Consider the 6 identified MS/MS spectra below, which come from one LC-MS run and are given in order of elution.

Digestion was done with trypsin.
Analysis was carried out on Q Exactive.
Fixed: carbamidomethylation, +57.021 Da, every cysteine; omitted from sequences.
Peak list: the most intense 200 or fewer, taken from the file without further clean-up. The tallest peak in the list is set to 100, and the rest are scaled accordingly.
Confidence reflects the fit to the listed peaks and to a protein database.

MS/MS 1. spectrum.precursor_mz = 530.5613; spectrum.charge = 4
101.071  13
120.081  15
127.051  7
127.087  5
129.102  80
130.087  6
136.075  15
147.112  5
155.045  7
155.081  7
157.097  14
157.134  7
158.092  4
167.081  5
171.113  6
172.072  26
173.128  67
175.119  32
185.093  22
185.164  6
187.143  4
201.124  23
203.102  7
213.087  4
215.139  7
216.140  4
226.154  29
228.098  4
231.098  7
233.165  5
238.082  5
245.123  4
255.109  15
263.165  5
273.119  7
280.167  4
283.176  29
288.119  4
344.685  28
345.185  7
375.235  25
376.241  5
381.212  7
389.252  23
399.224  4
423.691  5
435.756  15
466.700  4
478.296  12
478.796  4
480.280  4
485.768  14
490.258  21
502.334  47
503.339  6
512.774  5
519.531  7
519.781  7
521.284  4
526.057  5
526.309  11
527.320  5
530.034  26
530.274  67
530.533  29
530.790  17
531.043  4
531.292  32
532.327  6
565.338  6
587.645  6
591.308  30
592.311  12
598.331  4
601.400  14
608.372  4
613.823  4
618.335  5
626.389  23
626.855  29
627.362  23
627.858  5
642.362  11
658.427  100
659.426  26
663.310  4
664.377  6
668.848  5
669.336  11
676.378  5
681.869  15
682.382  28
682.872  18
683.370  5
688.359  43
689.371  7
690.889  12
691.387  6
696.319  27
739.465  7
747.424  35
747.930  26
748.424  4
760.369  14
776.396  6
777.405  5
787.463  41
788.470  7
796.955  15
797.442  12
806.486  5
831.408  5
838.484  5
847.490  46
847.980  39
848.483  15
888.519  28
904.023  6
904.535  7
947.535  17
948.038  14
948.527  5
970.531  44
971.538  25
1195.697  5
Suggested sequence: KPSITVIQGPKPGKPTDLSR
Confidence: confident, 99%
Molecular formula: C94H163N27O28
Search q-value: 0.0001
Peak identities:
- y16++, 847.49
- y9, 970.53
- y6, 688.36
- y14++, 747.42
- y1, 175.12
- y5, 591.31
- y12++, 626.86
- b2, 226.15
- GPK internal, 283.18
- y6++, 344.69
- y13-NH3++, 682.38
- y14++ M+1, 747.93
- y9 M+1, 971.54
- y3, 375.24
- y12++ M+1, 627.36
- b6, 626.39
- y4, 490.26
- y18++, 947.54
- y15++, 796.96
- y13-H2O++, 681.87
- b3++, 157.10
- y18++ M+1, 948.04
- y9++, 485.77
- imm(Q), 101.07
- y5 M+1, 592.31
- y13++, 690.89
- p-NH3++++, 526.31
- y6++ M+1, 345.19
- b7, 739.47
- y19+++, 664.38
- y13++ M+1, 691.39
- y17++, 904.02
- b16-H2O++, 806.49
- y12-NH3++, 618.34
- p-H2O++++, 526.06
- b5, 527.32
- y11, 1195.70
- y3 M+1, 376.24
- y16-H2O++, 838.48
- b6-H2O, 608.37
- y11++, 598.33
- y14++ M+2, 748.42
- y2-NH3, 245.12
- y1-NH3, 158.09
- y11+++, 399.22
Probably mixed in: GNTEGVITLR, charge 2, m/z 530.29; its peaks: b2 172.07, b3 273.12, y3 389.25, y4 502.33, y5 601.40, y6 658.43, y7 787.46, y8 888.52

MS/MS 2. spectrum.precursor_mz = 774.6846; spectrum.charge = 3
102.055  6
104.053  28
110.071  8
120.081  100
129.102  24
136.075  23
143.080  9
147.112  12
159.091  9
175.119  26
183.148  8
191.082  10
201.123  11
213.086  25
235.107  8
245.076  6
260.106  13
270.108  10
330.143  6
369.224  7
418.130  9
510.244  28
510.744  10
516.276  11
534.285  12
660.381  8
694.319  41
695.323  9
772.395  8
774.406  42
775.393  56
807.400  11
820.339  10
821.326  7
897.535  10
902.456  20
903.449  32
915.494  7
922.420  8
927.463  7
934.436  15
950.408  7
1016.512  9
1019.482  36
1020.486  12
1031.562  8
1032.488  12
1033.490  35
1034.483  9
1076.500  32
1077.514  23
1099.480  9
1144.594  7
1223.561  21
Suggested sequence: FSGDTPYSLMFGPDICGTQTK
Confidence: probable, 90%
Molecular formula: C102H152N24O34S2
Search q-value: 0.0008
Peak identities:
- imm(F), 120.08
- y6, 694.32
- y9, 1019.48
- y10, 1076.50
- imm(M), 104.05
- y9++, 510.24
- PD internal, 213.09
- y1-H2O, 129.10
- imm(Y), 136.08
- y11, 1223.56
- y5, 534.29
- y9 M+1, 1020.49
- y1, 147.11
- y5-H2O, 516.28
- SL internal, 201.12
- y7, 807.40
- y9++ M+1, 510.74
- GPD internal, 270.11
- y6 M+1, 695.32
- b10, 1099.48
- y8, 922.42
- b2, 235.11
- b9-H2O, 950.41

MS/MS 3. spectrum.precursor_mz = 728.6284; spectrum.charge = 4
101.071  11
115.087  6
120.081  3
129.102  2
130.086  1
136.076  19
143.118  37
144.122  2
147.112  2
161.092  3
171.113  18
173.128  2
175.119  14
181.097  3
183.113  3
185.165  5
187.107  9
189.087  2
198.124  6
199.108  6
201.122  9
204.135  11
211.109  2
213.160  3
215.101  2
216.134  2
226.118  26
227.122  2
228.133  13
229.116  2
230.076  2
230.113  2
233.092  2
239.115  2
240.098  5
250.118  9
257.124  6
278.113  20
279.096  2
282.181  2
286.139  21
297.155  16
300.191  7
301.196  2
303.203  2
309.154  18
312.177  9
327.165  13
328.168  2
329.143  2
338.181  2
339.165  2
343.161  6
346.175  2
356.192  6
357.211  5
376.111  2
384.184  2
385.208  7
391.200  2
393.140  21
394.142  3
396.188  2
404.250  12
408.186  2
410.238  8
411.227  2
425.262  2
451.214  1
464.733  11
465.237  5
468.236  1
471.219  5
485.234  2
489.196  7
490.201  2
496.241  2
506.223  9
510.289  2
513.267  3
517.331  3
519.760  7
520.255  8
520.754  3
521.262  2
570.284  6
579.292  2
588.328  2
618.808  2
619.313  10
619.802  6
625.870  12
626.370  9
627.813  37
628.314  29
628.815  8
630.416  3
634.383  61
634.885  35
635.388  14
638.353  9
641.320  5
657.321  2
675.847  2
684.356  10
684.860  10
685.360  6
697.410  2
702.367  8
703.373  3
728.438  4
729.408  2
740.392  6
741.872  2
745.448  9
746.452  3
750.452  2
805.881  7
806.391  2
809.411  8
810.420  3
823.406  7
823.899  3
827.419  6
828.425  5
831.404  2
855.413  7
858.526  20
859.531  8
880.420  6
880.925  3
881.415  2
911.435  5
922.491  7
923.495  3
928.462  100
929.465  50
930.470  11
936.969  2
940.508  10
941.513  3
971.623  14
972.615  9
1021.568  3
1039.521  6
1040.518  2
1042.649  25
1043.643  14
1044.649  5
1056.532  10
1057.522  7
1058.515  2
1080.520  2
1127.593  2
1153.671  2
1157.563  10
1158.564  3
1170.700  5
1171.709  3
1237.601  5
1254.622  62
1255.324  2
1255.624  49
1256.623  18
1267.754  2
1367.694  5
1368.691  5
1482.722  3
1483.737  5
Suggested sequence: GIDVQQVSLVINYDLPTQPENYLHR
Confidence: confident, 99%
Molecular formula: C130H203N35O41
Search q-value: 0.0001
Peak identities:
- y7, 928.46
- y10, 1254.62
- y7 M+1, 929.47
- y10 M+1, 1255.62
- y10++, 627.81
- a2, 143.12
- y10++ M+1, 628.31
- QP internal, 226.12
- NYD internal, 393.14
- b3, 286.14
- NY internal, 278.11
- imm(Y), 136.08
- PTQ-H2O internal, 309.15
- y10 M+2, 1256.62
- b2, 171.11
- y1, 175.12
- PTQ internal, 327.17
- VQ internal, 228.13
- y7 M+2, 930.47
- y7++, 464.73
- imm(Q), 101.07
- y11++, 684.36
- y8, 1056.53
- b9, 940.51
- y9, 1157.56
- y11++ M+1, 684.86
- y2, 312.18
- NY-CO internal, 250.12
- SL internal, 201.12
- INYD internal, 506.22
- VS internal, 187.11
- y8-NH3++, 520.26
- y10++ M+2, 628.82
- b8-H2O, 809.41
- y5, 702.37
- y13++, 823.41
- b9-H2O, 922.49
- VSL internal, 300.19
- b4, 385.21
- y8-H2O++, 519.76
- b7, 740.39
- QP-CO internal, 198.12
- DVQ internal, 343.16
- PT internal, 199.11
- y11++ M+2, 685.36
- VQQ internal, 356.19
- y9-H2O++, 570.28
- y14++, 880.42
- QQ internal, 257.12
- b8, 827.42
- y10-NH3, 1237.60
- b6, 641.32
- a4, 357.21
- LV-CO internal, 185.17
- y7++ M+1, 465.24
- y7-NH3, 911.44
- y12 M+1, 1483.74
- DVQQ internal, 471.22
- y11 M+1, 1368.69
- y11, 1367.69
- b8 M+1, 828.43
- SL-H2O internal, 183.11
- b9-H2O M+1, 923.50
- y9 M+1, 1158.56
- PT-H2O internal, 181.10
- y12, 1482.72
- b5, 513.27
- b9 M+1, 941.51
- b10-H2O, 1021.57
- LV internal, 213.16
- y5 M+1, 703.37
- y14++ M+1, 880.93
- b8-H2O M+1, 810.42
- NYD internal M+1, 394.14
- y8-NH3++ M+1, 520.75
- SL-CO internal, 173.13
- y10-H2O++, 618.81
- PTQ internal M+1, 328.17
- y6, 831.40
- y3, 425.26
- y11-NH3++, 675.85
- INY internal, 391.20
- DV internal, 215.10
- ID internal, 229.12
- y9++, 579.29
- y15++, 936.97
- TQ internal, 230.11
- y12++, 741.87
- y4, 588.33
- a2 M+1, 144.12
- YD internal, 279.10
- QP internal M+1, 227.12
- VSL-H2O internal, 282.18
- b5-NH3, 496.24
- VSL internal M+1, 301.20
Probably mixed in: TSPQAILDLITVGK, charge 2, m/z 728.42; its peaks: y1 147.11, b2 189.09, y2 204.14, y3 303.20, y4 404.25, b5 485.23, y5 517.33, y6 630.42, y7 745.45, y8 858.53, y10 1042.65, y11 1170.70, y12 1267.75

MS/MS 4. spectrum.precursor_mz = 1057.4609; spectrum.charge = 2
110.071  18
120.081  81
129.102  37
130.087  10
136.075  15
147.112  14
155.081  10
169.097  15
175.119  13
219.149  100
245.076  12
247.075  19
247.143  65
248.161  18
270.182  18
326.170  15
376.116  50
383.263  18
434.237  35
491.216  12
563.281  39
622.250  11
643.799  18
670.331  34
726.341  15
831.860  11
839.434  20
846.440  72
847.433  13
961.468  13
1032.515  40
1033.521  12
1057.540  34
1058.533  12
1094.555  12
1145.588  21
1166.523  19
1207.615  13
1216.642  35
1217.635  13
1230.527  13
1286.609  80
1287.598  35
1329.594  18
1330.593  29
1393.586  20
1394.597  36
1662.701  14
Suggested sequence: FVMDEVYDM[Oxidation]ELYEWTK
Confidence: confident, 99%
Molecular formula: C97H136N18O31S2
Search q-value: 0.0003
Peak identities:
- a2, 219.15
- imm(F), 120.08
- b2, 247.14
- MDE internal, 376.12
- y4, 563.28
- y1-H2O, 129.10
- y3, 434.24
- y6, 839.43
- y10, 1393.59
- MD internal, 247.08
- y9-CH4SO, 1166.52
- y2, 248.16
- y10-CH4SO, 1329.59
- imm(Y), 136.08
- y5, 726.34
- y1, 147.11
- y9, 1230.53
- DE internal, 245.08
- b5, 622.25
- y1-NH3, 130.09

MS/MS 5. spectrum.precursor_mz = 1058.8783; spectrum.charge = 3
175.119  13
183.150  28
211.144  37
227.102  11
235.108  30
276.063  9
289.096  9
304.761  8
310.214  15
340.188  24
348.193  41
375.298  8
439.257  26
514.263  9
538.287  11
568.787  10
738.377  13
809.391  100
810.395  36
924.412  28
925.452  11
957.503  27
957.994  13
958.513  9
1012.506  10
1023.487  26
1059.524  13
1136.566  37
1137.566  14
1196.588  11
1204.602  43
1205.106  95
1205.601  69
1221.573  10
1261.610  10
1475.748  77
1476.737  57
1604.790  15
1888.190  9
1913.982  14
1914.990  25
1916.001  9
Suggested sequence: YAIICQENGLVPIVEPEILVDGPHDIDR
Confidence: probable, 90%
Molecular formula: C141H224N36O45S
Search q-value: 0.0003
Peak identities:
- y7, 809.39
- y22-NH3++, 1205.11
- y13, 1475.75
- y22-NH3++ M+1, 1205.60
- b3, 348.19
- y10, 1136.57
- PI internal, 211.14
- y7 M+1, 810.40
- b2, 235.11
- y8, 924.41
- PI-CO internal, 183.15
- y17++, 957.50
- PIVE internal, 439.26
- y9, 1023.49
- y17 M+1, 1914.99
- PEI internal, 340.19
- LVP internal, 310.21
- y14, 1604.79
- y10 M+1, 1137.57
- y17, 1913.98
- y13++, 738.38
- y1, 175.12
- EP internal, 227.10
- b11, 1261.61
- y10++, 568.79
- y17 M+2, 1916.00
- CQ internal, 289.10

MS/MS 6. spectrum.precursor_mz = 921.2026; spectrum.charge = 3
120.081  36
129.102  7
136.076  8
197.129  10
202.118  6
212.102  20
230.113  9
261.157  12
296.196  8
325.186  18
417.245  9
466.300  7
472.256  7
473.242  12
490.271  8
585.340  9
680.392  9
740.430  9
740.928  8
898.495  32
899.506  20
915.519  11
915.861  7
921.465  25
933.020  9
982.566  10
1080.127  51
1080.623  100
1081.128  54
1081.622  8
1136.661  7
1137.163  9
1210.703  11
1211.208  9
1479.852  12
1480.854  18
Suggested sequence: QTIFLPVVGLVDPDKLKPGDLVGVNK
Confidence: probable, 90%
Molecular formula: C128H213N31O36
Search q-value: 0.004
Peak identities:
- y21++ M+1, 1080.62
- y21++ M+2, 1081.13
- y21++, 1080.13
- imm(F), 120.08
- y9, 898.50
- y9 M+1, 899.51
- b2-H2O, 212.10
- b3-H2O, 325.19
- y14 M+1, 1480.85
- b4-NH3, 473.24
- y2, 261.16
- y14, 1479.85
- p-NH3+++, 915.52
- PV internal, 197.13
- b2, 230.11
- y14++, 740.43
- b5-H2O, 585.34
- y4, 417.25
- y22++ M+1, 1137.16
- y14++ M+1, 740.93
- y21++ M+3, 1081.62
- b4, 490.27
- PVV internal, 296.20
- y22++, 1136.66
- PVVGL internal, 466.30
- b4-H2O, 472.26
- y1-H2O, 129.10
- p-NH3+++ M+1, 915.86
- a2, 202.12